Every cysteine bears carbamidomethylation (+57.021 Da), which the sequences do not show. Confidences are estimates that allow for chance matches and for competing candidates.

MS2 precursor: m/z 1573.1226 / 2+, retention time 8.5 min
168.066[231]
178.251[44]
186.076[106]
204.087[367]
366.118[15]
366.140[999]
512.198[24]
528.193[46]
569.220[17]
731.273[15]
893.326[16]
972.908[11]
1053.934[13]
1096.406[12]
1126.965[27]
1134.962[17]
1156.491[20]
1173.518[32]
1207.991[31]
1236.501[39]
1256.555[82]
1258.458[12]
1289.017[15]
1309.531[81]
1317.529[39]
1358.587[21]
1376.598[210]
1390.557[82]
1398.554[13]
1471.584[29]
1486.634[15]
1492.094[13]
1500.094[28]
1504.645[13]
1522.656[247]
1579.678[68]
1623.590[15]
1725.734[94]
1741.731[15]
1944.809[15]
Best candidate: unidentified
Observed mass: 3144.231 Da

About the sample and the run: The sample is from Homo sapiens. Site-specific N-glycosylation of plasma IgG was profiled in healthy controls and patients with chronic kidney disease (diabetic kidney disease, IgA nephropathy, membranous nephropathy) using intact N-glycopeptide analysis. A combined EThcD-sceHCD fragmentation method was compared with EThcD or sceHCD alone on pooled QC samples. Protein digestion was performed with trypsin. Instrument: Orbitrap Fusion Lumos (fragmentation by HCD).